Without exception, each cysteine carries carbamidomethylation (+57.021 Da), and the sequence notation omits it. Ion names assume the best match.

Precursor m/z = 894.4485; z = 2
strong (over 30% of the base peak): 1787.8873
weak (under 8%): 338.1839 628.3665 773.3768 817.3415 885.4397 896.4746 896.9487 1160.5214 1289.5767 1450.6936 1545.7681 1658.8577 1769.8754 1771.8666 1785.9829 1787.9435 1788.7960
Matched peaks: 338.18 (y2), 628.37 (b5), 773.38 (y12²⁺), 817.34 (y6), 885.44 (parent-H2O²⁺), 1160.52 (y9), 1289.58 (y10), 1450.69 (b12), 1545.77 (y12), 1658.86 (y13), 1787.89 (parent)
Peptide matches:
* EIKKEETLNYSDYR (90%)
Molecular formula: C78H122N20O28
Precursor error: +4.9 ppm
Backbone bonds with an ion: 6 of 13
Precursor neutral mass: 1786.882 Da

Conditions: Species of origin: Chryseobacterium nematophagum. Conditions of this sample: material: culture supernatant (secreted proteins); time: overnight culture; extract: TCA precipitation. Digestion was done with trypsin. The measurements were made on timsTOF HT.